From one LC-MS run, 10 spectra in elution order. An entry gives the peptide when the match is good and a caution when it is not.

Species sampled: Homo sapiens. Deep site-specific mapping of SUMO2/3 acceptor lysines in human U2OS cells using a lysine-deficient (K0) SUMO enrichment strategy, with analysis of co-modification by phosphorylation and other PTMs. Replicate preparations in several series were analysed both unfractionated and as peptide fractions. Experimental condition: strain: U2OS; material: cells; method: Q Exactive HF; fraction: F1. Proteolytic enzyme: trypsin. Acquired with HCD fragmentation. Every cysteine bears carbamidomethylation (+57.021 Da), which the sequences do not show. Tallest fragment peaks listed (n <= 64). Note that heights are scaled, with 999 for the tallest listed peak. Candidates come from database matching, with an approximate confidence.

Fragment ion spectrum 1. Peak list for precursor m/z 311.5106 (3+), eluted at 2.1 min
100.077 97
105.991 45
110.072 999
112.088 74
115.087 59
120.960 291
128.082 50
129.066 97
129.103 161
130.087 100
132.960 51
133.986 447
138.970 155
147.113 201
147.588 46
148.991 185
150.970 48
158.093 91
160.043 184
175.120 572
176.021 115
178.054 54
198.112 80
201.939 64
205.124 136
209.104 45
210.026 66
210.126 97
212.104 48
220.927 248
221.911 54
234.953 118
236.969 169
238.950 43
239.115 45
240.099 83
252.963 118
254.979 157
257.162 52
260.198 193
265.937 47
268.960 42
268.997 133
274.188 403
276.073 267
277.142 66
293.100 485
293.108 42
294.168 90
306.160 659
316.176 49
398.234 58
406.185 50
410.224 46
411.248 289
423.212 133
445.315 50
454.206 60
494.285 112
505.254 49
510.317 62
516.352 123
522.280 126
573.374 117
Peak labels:
  175.120 y(1)
  274.188 y(2)
  411.248 y(3)
  510.317 y(4)
  398.234 y(6)++
  294.168 b(2)
  147.588 b(2)++
  423.212 b(3)
  522.280 b(4)
  158.093 y(1)-NH3
  257.162 y(2)-NH3
  277.142 b(2)-NH3
  406.185 b(3)-NH3
  505.254 b(4)-NH3
  494.285 a(4)
  110.072 imm H
  112.088 imm R-NH3
Interpretation: HREVHVR
Probability: 99%
Precursor mass error: -0.1 ppm; Bonds covered: 6 of 6; From protein: Zinc finger protein with KRAB and SCAN domains 2 (ZKSCAN2, Q63HK3); Observed mass: 931.510 Da

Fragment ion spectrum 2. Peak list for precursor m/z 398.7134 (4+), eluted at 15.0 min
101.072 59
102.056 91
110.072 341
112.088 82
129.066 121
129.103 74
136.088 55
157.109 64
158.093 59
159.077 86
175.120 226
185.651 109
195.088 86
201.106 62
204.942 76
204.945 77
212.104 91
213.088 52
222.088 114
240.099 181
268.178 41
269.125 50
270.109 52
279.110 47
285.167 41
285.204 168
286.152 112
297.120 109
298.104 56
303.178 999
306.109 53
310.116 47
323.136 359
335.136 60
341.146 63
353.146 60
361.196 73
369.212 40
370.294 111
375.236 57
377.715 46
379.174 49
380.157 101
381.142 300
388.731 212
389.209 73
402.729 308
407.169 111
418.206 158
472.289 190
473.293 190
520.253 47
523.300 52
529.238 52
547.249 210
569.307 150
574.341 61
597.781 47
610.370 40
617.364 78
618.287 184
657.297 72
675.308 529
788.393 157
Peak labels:
  175.120 y(1)
  303.178 y(2)
  418.206 y(3)
  547.249 y(4)
  618.287 y(5)
  675.308 y(6)
  788.393 y(7)
  597.781 y(11)++
  285.204 b(2)
  610.370 b(5)
  402.729 b(7)++
  523.300 b(10)++
  157.109 y(1)-H2O
  158.093 y(1)-NH3
  285.167 y(2)-H2O
  286.152 y(2)-NH3
  529.238 y(4)-H2O
  657.297 y(6)-H2O
  268.178 b(2)-NH3
  370.294 a(3)
  129.066 int(GA)
  195.088 int(GH)
  213.088 int(PD)
  270.109 int(PDG)
  310.116 int(DGH)
  407.169 int(PDGH)
  520.253 int(PDGHL)
  101.072 imm Q
  102.056 imm E
  110.072 imm H
  112.088 imm R-NH3
Interpretation: RKLPDGHLGAEDQR
Probability: 99%
Precursor mass error: +1.2 ppm; Bonds covered: 10 of 13; From protein: Activity-dependent neuroprotector homeobox protein 2 (ADNP2, Q6IQ32); Observed mass: 1590.824 Da

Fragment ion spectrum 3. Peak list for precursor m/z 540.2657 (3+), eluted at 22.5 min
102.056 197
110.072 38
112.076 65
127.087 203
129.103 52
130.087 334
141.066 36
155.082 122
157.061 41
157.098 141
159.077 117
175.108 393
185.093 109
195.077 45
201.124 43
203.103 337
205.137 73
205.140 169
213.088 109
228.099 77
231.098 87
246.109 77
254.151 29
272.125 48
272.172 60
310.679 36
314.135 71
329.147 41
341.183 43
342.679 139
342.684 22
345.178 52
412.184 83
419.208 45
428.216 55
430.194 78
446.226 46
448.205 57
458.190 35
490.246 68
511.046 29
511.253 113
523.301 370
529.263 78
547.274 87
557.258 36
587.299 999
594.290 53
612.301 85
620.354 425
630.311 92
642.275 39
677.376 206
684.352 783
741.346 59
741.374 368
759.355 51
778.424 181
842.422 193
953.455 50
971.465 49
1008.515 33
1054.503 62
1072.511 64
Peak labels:
  272.172 y(2)
  419.208 y(3)
  490.246 y(4)
  587.299 y(5)
  684.352 y(6)
  342.679 y(6)++
  741.374 y(7)
  842.422 y(8)
  971.465 y(9)
  1072.511 y(10)
  203.103 b(2)
  448.205 b(5)
  547.274 b(6)
  523.301 y(5)-CH4SO
  620.354 y(6)-CH4SO
  310.679 y(6)-CH4SO++
  677.376 y(7)-CH4SO
  778.424 y(8)-CH4SO
  953.455 y(9)-H2O
  1008.515 y(10)-CH4SO
  1054.503 y(10)-H2O
  185.093 b(2)-H2O
  272.125 b(3)-H2O
  430.194 b(5)-H2O
  529.263 b(6)-H2O
  630.311 b(7)-H2O
  175.108 a(2)
  127.087 int(GP-CO)
  141.066 int(SA-H2O)
  155.082 int(GP)
  159.077 int(SA)
  201.124 int(VT)
  213.088 int(TE-H2O)
  228.099 int(SSA-H2O)
  231.098 int(TE)
  246.109 int(SSA)
  345.178 int(SSAV)
  102.056 imm E
Interpretation: TTSSAVTETGPPAM(ox)PR
Probability: 99%
Precursor mass error: +5.2 ppm; Bonds covered: 11 of 15; From protein: E3 ubiquitin-protein ligase Arkadia (RNF111, Q6ZNA4); Observed mass: 1617.775 Da

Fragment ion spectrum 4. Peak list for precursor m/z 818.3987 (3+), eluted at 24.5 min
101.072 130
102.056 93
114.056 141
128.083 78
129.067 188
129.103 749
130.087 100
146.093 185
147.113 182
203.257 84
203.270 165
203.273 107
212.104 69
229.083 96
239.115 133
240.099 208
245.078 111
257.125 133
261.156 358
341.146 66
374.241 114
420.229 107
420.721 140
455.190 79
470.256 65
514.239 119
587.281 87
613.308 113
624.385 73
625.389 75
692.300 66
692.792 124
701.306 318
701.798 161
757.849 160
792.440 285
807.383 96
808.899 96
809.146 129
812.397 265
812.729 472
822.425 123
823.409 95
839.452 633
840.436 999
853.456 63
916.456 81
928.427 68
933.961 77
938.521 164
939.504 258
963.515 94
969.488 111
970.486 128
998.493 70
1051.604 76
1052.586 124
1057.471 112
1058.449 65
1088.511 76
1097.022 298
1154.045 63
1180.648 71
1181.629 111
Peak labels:
  147.113 y(1)
  261.156 y(2)
  587.281 y(6)
  840.436 y(8)
  420.721 y(8)++
  939.504 y(9)
  470.256 y(9)++
  1052.586 y(10)
  1181.629 y(11)
  970.486 y(20)++
  514.239 b(4)
  613.308 b(5)
  928.427 b(10)
  1057.471 b(11)
  701.306 b(14)++
  757.849 b(15)++
  807.383 b(16)++
  933.961 b(18)++
  1097.022 b(22)++
  1154.045 b(23)++
  129.103 y(1)-H2O
  130.087 y(1)-NH3
  823.409 y(8)-NH3
  692.300 b(14)-H2O++
  692.792 b(14)-NH3++
  1088.511 b(22)-NH3++
  101.072 a(1)
  812.397 precursor-H2O+++
  812.729 precursor-NH3+++
  212.104 int(PGG)
  102.056 imm E
Interpretation: QRNDVGGGGSESQELVPRPGGN(deam)NK
Probability: 90%
Precursor mass error: +2.1 ppm; Bonds covered: 11 of 23; From protein: Smad nuclear-interacting protein 1 (SNIP1, Q8TAD8); Observed mass: 2452.174 Da

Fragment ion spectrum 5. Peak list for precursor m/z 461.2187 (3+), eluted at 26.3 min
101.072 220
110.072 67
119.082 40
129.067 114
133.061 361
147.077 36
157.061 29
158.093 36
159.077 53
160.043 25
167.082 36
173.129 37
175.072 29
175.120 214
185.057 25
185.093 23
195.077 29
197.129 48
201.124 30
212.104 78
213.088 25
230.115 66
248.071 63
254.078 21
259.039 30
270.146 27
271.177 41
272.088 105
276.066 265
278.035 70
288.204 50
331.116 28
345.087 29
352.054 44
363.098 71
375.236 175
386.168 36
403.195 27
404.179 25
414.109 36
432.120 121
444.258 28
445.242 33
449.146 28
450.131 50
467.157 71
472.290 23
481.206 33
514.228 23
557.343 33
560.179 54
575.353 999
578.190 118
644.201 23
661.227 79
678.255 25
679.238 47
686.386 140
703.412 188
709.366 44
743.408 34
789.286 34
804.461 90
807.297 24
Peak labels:
  175.120 y(1)
  288.204 y(2)
  375.236 y(3)
  575.353 y(5)
  703.412 y(6)
  804.461 y(7)
  276.066 b(2)
  363.098 b(3)
  450.131 b(4)
  578.190 b(5)
  679.238 b(6)
  807.297 b(7)
  158.093 y(1)-NH3
  271.177 y(2)-NH3
  444.258 y(4)-H2O
  445.242 y(4)-NH3
  557.343 y(5)-H2O
  686.386 y(6)-NH3
  345.087 b(3)-H2O
  432.120 b(4)-H2O
  560.179 b(5)-H2O
  661.227 b(6)-H2O
  789.286 b(7)-H2O
  248.071 a(2)
  147.077 int(SS-CO)
  157.061 int(SS-H2O)
  173.129 int(IS-CO)
  175.072 int(SS)
  201.124 int(IS)
  212.104 int(QT-H2O)
  230.115 int(QT)
  404.179 int(SSQT)
  101.072 imm Q
Interpretation: DCSSQTQISSLR
Probability: 99%
Precursor mass error: +2.8 ppm; Bonds covered: 9 of 11; From protein: Structure-specific endonuclease subunit SLX4 (SLX4, Q8IY92); Observed mass: 1380.634 Da

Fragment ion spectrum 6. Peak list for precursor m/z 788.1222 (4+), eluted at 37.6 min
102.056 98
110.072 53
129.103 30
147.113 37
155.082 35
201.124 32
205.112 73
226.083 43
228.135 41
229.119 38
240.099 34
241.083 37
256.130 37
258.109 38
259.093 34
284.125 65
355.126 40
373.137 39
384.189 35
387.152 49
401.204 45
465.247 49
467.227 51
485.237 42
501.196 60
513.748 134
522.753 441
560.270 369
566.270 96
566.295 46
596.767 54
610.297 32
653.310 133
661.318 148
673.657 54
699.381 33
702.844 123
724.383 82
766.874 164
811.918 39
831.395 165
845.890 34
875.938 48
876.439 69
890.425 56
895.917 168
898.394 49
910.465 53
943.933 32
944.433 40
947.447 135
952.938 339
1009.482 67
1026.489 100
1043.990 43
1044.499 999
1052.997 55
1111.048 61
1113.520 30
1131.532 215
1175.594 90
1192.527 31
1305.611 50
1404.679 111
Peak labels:
  147.113 y(1)
  560.270 y(5)
  661.318 y(6)
  890.425 y(8)
  947.447 y(9)
  1044.499 y(10)
  522.753 y(10)++
  1131.532 y(11)
  566.270 y(11)++
  465.247 b(4)
  566.295 b(5)
  1192.527 b(11)
  596.767 b(11)++
  1305.611 b(12)
  653.310 b(12)++
  1404.679 b(13)
  702.844 b(13)++
  766.874 b(14)++
  831.395 b(15)++
  895.917 b(16)++
  952.938 b(17)++
  1009.482 b(18)++
  1052.997 b(19)++
  129.103 y(1)-H2O
  1026.489 y(10)-H2O
  513.748 y(10)-H2O++
  1113.520 y(11)-H2O
  943.933 b(17)-H2O++
  944.433 b(17)-NH3++
  1043.990 b(19)-H2O++
  155.082 int(PG)
  201.124 int(LS)
  228.135 int(VQ)
  229.119 int(DL)
  240.099 int(QE-H2O)
  241.083 int(EE-H2O)
  256.130 int(PGT)
  258.109 int(QE)
  259.093 int(EE)
  355.126 int(EEN-H2O)
  373.137 int(EEN)
  384.189 int(PGTQ)
  387.152 int(QEE)
  467.227 int(DLHT)
  485.237 int(PGTQT)
  501.196 int(QEEN)
  102.056 imm E
  110.072 imm H
Interpretation: VDLHTSGEHSELVQEENLSPGTQTPSNDK as its M+1 isotope
Probability: 90%
Bonds covered: 16 of 28; From protein: Zinc finger protein 281 (ZNF281, Q9Y2X9); Observed mass: 3148.460 Da (M+1 peak)

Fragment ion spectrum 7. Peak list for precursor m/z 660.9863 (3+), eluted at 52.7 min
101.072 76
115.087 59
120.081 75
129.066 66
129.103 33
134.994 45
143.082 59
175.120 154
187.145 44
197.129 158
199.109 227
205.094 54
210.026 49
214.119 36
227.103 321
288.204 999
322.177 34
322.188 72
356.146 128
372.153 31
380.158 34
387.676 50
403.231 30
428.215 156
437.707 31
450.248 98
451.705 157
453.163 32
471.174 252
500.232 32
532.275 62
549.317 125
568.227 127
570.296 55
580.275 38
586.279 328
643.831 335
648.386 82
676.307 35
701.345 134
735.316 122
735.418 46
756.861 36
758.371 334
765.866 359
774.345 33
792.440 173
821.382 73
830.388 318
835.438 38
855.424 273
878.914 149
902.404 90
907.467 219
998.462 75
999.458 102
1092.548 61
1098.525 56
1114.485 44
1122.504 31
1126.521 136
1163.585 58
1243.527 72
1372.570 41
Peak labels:
  175.120 y(1)
  288.204 y(2)
  403.231 y(3)
  532.275 y(4)
  758.371 y(6)
  855.424 y(7)
  428.215 y(7)++
  570.296 y(9)++
  643.831 y(10)++
  701.345 y(11)++
  765.866 y(12)++
  830.388 y(13)++
  878.914 y(14)++
  586.279 y(14)+++
  322.177 b(3)
  998.462 b(8)
  1126.521 b(9)
  756.861 y(12)-H2O++
  821.382 y(13)-H2O++
  197.129 a(2)
  1098.525 a(9)
  199.109 int(PE-CO)
  227.103 int(PE)
  356.146 int(PEE)
  471.174 int(PEED)
  568.227 int(PPEED)
  774.345 int(PEEDFR)
  101.072 imm Q
  120.081 imm F
Interpretation: (pyro)-QLPEEDFRQPPEEDLR
Probability: 99%
Precursor mass error: +7.4 ppm; Bonds covered: 13 of 15; From protein: RNA-binding protein 12B (RBM12B, Q8IXT5); Observed mass: 1979.937 Da

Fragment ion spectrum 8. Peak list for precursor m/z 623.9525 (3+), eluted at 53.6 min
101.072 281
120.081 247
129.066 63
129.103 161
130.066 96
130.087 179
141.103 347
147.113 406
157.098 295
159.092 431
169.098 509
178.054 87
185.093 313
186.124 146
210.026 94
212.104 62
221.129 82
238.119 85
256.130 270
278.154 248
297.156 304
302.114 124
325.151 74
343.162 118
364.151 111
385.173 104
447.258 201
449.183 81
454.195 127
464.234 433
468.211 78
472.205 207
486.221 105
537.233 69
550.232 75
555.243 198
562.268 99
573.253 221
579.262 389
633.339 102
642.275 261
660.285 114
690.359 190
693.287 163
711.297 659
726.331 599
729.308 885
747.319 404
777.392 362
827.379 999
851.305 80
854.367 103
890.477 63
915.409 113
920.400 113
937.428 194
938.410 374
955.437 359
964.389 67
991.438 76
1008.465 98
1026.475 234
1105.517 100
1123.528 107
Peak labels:
  147.113 y(1)
  278.154 y(2)
  464.234 y(3)
  579.262 y(4)
  726.331 y(5)
  827.379 y(6)
  955.437 y(7)
  1026.475 y(8)
  1123.528 y(9)
  562.268 y(9)++
  185.093 b(2)
  256.130 b(3)
  343.162 b(4)
  472.205 b(5)
  573.253 b(6)
  660.285 b(7)
  747.319 b(8)
  915.409 b(10)
  129.103 y(1)-H2O
  130.087 y(1)-NH3
  937.428 y(7)-H2O
  938.410 y(7)-NH3
  1008.465 y(8)-H2O
  1105.517 y(9)-H2O
  238.119 b(3)-H2O
  325.151 b(4)-H2O
  454.195 b(5)-H2O
  555.243 b(6)-H2O
  642.275 b(7)-H2O
  729.308 b(8)-H2O
  157.098 a(2)
  141.103 int(PA-CO)
  169.098 int(PA)
  297.156 int(PAQ)
  302.114 int(DW)
  364.151 int(TFD)
  385.173 int(PASE)
  449.183 int(FDW)
  486.221 int(PASET)
  550.232 int(TFDW)
  101.072 imm Q
  120.081 imm F
  159.092 imm W
Interpretation: SPASETSSPAQTFDWMK
Probability: 90%
Next best: PSASETSSPAQTFDWMK (confidence 5%)
Precursor mass error: +5.7 ppm; Bonds covered: 15 of 16; From protein: Homeobox protein Hox-A1 (HOXA1, P49639); Observed mass: 1868.836 Da

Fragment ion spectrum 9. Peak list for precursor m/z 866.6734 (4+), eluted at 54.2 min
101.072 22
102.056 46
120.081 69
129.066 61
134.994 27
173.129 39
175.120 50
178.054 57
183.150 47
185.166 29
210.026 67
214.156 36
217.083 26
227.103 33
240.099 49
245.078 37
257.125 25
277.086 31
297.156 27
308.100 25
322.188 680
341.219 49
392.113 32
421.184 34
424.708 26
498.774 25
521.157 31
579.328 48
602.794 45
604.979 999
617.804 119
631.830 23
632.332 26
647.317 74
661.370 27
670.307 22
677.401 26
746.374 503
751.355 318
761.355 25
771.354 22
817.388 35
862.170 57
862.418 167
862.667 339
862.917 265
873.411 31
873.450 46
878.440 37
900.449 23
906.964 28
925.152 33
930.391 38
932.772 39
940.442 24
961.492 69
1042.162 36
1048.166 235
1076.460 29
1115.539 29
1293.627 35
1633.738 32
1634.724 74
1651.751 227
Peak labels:
  175.120 y(1)
  322.188 y(2)
  817.388 y(7)
  617.804 y(10)++
  906.964 y(15)++
  604.979 y(15)+++
  1651.751 b(14)
  1115.539 b(19)++
  1048.166 b(27)+++
  1633.738 b(14)-H2O
  1634.724 b(14)-NH3
  101.072 a(1)
  214.156 a(2)
  862.170 precursor-H2O++++
  862.418 precursor-NH3++++
  217.083 int(ED-CO)
  227.103 int(PE)
  245.078 int(ED)
  579.328 int(PRLPD)
  102.056 imm E
  120.081 imm F
  862.667 precursor-NH3++++ iso1
  862.917 precursor-NH3++++ iso2
Interpretation: QLPEEDLREAPEEDPRLPDNFRPPGEDFR
Probability: 60%
Next best: something else (confidence 40%)
Observed mass: 3462.664 Da

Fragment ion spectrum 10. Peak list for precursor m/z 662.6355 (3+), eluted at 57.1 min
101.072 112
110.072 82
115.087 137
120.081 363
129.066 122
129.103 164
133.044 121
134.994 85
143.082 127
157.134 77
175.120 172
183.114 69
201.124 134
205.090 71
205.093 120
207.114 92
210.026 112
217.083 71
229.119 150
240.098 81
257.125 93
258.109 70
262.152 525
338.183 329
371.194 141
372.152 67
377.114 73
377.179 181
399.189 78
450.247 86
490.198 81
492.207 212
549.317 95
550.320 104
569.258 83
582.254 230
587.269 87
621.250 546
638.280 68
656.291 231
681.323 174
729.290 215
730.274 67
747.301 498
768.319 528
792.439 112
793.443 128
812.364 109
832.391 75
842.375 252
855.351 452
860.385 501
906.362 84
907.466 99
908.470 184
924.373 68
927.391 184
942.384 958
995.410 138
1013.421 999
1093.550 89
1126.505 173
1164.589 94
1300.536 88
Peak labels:
  175.120 y(1)
  262.152 y(2)
  377.179 y(3)
  492.207 y(4)
  621.250 y(5)
  768.319 y(6)
  855.351 y(7)
  942.384 y(8)
  1013.421 y(9)
  1126.505 y(10)
  258.109 b(2)
  371.194 b(3)
  587.269 b(5)
  747.301 b(6)
  860.385 b(7)
  924.373 y(8)-H2O
  995.410 y(9)-H2O
  240.098 b(2)-H2O
  569.258 b(5)-H2O
  729.290 b(6)-H2O
  730.274 b(6)-NH3
  842.375 b(7)-H2O
  101.072 a(1)
  832.391 a(7)
  183.114 int(IS-H2O)
  201.124 int(IS)
  217.083 int(SE)
  377.114 int(SEC)
  490.198 int(ISEC)
  120.081 imm F
  133.044 imm C(cam)
Interpretation: QEISECLIASSFEDDSR
Probability: 99%
Precursor mass error: +8.2 ppm; Bonds covered: 14 of 16; From protein: MAX gene-associated protein (MGA, Q8IWI9); Observed mass: 1984.885 Da